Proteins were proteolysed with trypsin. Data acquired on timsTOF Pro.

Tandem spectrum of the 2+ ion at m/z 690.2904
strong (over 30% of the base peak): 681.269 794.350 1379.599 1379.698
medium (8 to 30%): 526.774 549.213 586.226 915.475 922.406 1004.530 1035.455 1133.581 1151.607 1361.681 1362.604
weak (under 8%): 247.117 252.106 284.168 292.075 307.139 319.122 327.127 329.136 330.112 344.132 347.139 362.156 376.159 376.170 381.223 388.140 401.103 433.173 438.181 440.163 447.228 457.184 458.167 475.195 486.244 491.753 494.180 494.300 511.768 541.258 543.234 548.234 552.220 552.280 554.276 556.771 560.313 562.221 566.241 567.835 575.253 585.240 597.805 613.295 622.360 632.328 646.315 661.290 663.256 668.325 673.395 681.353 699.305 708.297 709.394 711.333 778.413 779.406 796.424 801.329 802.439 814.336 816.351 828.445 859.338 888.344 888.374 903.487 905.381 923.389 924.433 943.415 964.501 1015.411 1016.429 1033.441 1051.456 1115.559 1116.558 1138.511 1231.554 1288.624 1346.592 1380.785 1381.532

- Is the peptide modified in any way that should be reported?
  Yes, cyclisation to pyroglutamate on the N-terminus and carbamidomethylation on C10.

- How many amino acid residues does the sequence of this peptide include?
  Residue count: 11.

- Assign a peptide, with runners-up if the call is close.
  [-17.0265]-QMSQQLDQMC[+57.0215]K (0.99)

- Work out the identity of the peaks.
  681.27 y5 | 794.35 y6 | 922.41 y7 | 586.23 b5 | 549.21 y4-NH3 | 905.38 y7-NH3 | 475.20 MSQQ internal | 438.18 y3 | 458.17 b4 | 566.24 y4 | 330.11 b3 | 440.16 b4-H2O | 307.14 y2 | 1033.44 y8-NH3 | 699.31 b6 | 347.14 MSQ internal | 814.34 b7 | 663.26 y5-H2O

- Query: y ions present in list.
  y2, y3, y4, y5, y6 and y7.